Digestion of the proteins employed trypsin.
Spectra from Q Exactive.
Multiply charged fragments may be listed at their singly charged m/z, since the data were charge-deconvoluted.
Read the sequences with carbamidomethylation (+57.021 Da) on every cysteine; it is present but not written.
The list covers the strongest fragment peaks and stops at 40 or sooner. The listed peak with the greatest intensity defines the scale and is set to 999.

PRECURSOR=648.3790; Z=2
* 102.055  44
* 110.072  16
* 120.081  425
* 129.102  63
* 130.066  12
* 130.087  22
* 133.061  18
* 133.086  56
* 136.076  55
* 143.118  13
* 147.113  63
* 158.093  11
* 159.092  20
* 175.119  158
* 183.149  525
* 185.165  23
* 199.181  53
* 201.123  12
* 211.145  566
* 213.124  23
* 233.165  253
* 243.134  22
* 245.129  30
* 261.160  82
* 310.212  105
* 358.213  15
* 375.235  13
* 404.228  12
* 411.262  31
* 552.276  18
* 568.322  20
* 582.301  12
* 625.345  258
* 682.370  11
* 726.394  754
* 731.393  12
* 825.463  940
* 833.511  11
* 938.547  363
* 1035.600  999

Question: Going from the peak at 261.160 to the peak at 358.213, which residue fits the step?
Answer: Measured gap 97.053 versus residue mass 97.053: a match to proline (P).

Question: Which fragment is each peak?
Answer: y1 (175.119); y4 (568.322); y5 (625.345); y6 (726.394); y7 (825.463); y8 (938.547); y9 (1035.600); b2 (261.160); b3 (358.213); y1-NH3 (158.093); y3-NH3 (404.228); a2 (233.165); internal-PL-CO (183.149); internal-VT (201.123); internal-PL (211.145); internal-FP (245.129); internal-PLV (310.212); internal-PLVT (411.262); F immonium (120.081)

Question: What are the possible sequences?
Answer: LFPLVTGFFVR, 99%

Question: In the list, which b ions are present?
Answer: b2 and b3.